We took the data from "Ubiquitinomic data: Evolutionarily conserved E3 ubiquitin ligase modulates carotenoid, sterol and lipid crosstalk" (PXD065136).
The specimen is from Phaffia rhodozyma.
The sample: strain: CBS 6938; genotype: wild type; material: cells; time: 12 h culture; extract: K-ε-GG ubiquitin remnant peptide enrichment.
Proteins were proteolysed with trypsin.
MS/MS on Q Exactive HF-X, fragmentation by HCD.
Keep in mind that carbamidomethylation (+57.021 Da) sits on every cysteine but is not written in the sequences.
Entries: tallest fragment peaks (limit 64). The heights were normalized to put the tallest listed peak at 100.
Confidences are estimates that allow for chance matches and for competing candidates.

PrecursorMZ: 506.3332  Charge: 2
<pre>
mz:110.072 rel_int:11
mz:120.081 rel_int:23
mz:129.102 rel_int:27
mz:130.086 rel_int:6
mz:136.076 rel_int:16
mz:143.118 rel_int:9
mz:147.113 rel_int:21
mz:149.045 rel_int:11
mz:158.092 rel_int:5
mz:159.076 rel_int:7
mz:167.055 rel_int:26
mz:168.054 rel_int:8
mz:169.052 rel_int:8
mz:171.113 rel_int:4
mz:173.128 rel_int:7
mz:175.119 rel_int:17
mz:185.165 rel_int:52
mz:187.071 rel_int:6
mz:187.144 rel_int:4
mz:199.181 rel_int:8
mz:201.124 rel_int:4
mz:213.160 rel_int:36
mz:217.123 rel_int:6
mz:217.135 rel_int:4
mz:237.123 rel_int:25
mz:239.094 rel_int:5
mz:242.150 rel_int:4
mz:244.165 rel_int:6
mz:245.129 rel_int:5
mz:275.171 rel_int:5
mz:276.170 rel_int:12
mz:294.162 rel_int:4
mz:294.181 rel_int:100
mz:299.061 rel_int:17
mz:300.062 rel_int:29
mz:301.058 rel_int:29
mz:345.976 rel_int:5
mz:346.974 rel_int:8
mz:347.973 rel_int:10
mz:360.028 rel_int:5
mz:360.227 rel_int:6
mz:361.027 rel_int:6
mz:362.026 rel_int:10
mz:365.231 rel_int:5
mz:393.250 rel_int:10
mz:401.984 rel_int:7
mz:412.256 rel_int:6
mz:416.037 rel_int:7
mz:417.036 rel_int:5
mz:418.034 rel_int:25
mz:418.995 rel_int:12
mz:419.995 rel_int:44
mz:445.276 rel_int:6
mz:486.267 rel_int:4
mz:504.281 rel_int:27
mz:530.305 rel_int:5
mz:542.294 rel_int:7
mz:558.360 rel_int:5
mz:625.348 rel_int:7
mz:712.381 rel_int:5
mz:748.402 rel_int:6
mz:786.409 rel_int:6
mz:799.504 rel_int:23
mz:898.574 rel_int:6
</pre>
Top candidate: IVGALIGIQK
ID confidence: 0.99
PTMs: none
Chemical formula: C47H86N12O12
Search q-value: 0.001
Peak assignments:
a2: 185.165
b2: 213.160
y1-H2O: 129.102
y8: 799.504
y1: 147.113
y4: 445.276
y1-NH3: 130.086
y9: 898.574
y2: 275.171
y5: 558.360